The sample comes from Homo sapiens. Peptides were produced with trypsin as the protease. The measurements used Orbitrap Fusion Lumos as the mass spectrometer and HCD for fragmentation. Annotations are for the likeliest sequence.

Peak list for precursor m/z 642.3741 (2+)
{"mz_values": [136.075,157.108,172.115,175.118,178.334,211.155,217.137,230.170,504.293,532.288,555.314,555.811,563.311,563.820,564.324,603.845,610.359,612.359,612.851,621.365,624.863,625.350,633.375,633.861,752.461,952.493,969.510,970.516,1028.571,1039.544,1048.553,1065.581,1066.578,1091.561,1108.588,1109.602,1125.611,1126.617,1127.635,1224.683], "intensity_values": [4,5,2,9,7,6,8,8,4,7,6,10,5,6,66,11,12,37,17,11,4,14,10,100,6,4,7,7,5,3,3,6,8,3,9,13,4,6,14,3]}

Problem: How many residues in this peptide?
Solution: 8 residues in total.

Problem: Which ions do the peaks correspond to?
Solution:
mz,ion
175.118,y1
752.461,y4
1028.571,y6
1127.635,y7
564.324,y7^2
532.288,b4
555.314,b7^2
157.108,y1-H2O
555.811,y7-NH3^2
504.293,a4
633.375,parent-H2O^2
633.861,parent-NH3^2
136.075,Y immonium
230.170,whole tag

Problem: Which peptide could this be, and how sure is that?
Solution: RVFEK(tmt)YGR
Conf.: strong
Also possible: none found

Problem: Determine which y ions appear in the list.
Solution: y1, y4, y6 and y7.

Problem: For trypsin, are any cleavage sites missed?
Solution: Missed cleavages: 2; C-terminal to R1 and K5.